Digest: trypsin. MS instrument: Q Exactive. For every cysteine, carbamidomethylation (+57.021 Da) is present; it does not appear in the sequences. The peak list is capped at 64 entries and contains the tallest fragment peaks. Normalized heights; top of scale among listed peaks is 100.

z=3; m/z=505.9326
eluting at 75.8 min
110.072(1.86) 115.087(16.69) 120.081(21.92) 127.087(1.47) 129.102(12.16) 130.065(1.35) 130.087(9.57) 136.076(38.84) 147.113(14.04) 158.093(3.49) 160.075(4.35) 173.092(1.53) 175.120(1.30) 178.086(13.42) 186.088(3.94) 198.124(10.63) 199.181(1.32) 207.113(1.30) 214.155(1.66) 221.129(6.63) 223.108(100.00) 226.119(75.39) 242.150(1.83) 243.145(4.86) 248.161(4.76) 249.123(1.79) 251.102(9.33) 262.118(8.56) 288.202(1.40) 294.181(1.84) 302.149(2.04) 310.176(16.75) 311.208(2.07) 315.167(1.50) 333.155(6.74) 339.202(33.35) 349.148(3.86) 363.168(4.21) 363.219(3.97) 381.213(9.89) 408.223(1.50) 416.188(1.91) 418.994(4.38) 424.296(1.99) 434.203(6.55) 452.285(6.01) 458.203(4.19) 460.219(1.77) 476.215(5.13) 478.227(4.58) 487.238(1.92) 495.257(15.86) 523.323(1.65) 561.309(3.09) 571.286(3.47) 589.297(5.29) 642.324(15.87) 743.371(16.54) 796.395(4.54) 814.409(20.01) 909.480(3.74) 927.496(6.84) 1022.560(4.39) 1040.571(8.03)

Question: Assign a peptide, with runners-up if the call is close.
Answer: SYPQLLATFNAYK, 0.99

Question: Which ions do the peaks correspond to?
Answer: 120.08 (F immonium), 129.10 (y1-H2O), 130.09 (y1-NH3), 136.08 (Y immonium), 147.11 (y1), 158.09 (int. NA-CO), 173.09 (int. AT), 186.09 (int. NA), 198.12 (int. PQ-CO), 214.16 (int. QL-CO), 221.13 (int. TF-CO), 223.11 (a2), 226.12 (int. PQ), 242.15 (int. QL), 249.12 (int. TF), 251.10 (b2), 262.12 (int. FN), 310.18 (y2), 333.16 (int. FNA), 339.20 (int. PQL), 349.15 (int. NAY), 363.17 (int. TFN), 381.21 (y3), 434.20 (int. ATFN), 452.29 (int. PQLL), 458.20 (b4-H2O), 476.22 (b4), 478.23 (y4-NH3), 495.26 (y4), 523.32 (int. PQLLA), 571.29 (b5-H2O), 589.30 (b5), 642.32 (y5), 743.37 (y6), 796.40 (y7-H2O), 814.41 (y7), 909.48 (y8-H2O), 927.50 (y8), 1022.56 (y9-H2O), 1040.57 (y9)

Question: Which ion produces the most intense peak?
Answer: The annotation at m/z 223.108 is a2, which stands for the first 2 residues (SY), charge 1+, minus CO.